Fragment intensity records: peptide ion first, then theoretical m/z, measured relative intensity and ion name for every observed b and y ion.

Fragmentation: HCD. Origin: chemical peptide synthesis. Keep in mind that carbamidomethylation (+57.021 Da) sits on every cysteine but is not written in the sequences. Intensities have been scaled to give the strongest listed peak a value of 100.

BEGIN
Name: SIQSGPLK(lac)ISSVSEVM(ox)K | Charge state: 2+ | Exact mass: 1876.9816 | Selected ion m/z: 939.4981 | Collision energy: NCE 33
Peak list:
147.113 / 100 [y1]
201.123 / 69 [b2]
294.148 / 69 [y2]
329.182 / 38 [b3]
393.217 / 35 [y3]
609.291 / 36 [y5]
882.424 / 69 [y8]
995.508 / 32 [y9]
END

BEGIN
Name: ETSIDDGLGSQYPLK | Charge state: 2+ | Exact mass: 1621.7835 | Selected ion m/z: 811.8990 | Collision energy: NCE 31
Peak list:
147.113 / 31 [y1]
231.098 / 13 [b2]
260.197 / 11 [y2]
318.130 / 28 [b3]
357.250 / 100 [y3]
453.258 / 1 [y8++]
520.313 / 29 [y4]
546.241 / 1 [b5]
648.372 / 5 [y5]
661.268 / 1 [b6]
718.289 / 3 [b7]
735.404 / 11 [y6]
747.378 / 1 [y14++]
792.425 / 63 [y7]
905.509 / 19 [y8]
962.531 / 41 [y9]
1077.557 / 28 [y10]
1103.485 / 2 [b11]
1192.584 / 65 [y11]
1305.668 / 11 [y12]
1392.701 / 11 [y13]
END

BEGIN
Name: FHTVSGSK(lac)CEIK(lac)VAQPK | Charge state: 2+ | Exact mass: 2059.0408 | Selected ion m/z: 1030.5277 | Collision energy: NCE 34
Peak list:
147.113 / 11 [y1]
244.166 / 57 [y2]
285.135 / 100 [b2]
386.182 / 32 [b3]
443.261 / 21 [y4]
542.330 / 11 [y5]
572.283 / 8 [b5]
716.336 / 6 [b7]
742.446 / 9 [y6]
916.452 / 5 [b8]
END

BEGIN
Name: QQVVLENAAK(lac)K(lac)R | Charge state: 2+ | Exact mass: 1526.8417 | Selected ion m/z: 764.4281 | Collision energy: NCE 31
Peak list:
175.119 / 30 [y1]
257.124 / 46 [b2]
356.193 / 35 [b3]
375.235 / 16 [y2]
416.238 / 2 [y6++]
455.261 / 13 [b4]
568.345 / 2 [b5]
575.351 / 14 [y3]
586.835 / 1 [y9++]
646.388 / 33 [y4]
697.388 / 1 [b6]
717.425 / 22 [y5]
811.431 / 1 [b7]
831.468 / 56 [y6]
882.468 / 1 [b8]
953.505 / 1 [b9]
960.511 / 87 [y7]
1073.595 / 100 [y8]
1172.663 / 71 [y9]
1271.732 / 51 [y10]
1399.790 / 3 [y11]
END

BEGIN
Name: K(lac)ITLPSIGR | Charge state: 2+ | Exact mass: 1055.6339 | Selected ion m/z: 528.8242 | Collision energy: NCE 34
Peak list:
175.119 / 9 [y1]
232.140 / 3 [y2]
265.158 / 1 [y5++]
314.207 / 12 [b2]
345.224 / 1 [y3]
372.224 / 1 [y7++]
415.255 / 19 [b3]
432.257 / 2 [y4]
529.309 / 55 [y5]
642.393 / 13 [y6]
743.441 / 100 [y7]
856.525 / 12 [y8]
END

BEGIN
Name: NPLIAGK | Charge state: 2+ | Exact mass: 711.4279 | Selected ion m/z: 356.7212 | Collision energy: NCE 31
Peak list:
147.113 / 15 [y1]
204.134 / 43 [y2]
212.103 / 10 [b2]
251.173 / 1 [y5++]
275.171 / 71 [y3]
299.700 / 100 [y6++]
325.187 / 13 [b3]
388.255 / 96 [y4]
438.271 / 2 [b4]
501.340 / 42 [y5]
509.308 / 1 [b5]
566.330 / 1 [b6]
598.392 / 22 [y6]
END